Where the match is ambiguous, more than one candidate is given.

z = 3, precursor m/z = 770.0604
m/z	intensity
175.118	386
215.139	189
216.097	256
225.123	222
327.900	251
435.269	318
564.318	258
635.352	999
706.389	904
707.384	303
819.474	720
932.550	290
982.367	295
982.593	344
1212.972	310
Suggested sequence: SQDSEVGDGTTTVVLLAAEFLR
Conf.: 0.90
Mods: none
Bonds covered: 8 of 21
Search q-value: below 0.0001
Residues whose order the peaks leave open: S1-Q2, D3-V14, F20-L21
Peak labels:
175.118	386	y1
215.139	189	none
216.097	256	b2
225.123	222	none
327.900	251	none
435.269	318	y3
564.318	258	y4
635.352	999	y5
706.389	904	y6
707.384	303	none
819.474	720	y7
932.550	290	y8
982.367	295	none
982.593	344	none
1212.972	310	none

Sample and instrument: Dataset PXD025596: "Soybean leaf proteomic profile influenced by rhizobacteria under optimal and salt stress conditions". Derived from Glycine max. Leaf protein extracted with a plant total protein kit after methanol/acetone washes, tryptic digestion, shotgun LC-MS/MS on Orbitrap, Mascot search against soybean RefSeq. Sample details: material: leaf; setting: growth chamber, vermiculite; time: 28 days after planting. Protease used: trypsin. These spectra were measured on Q Exactive HF.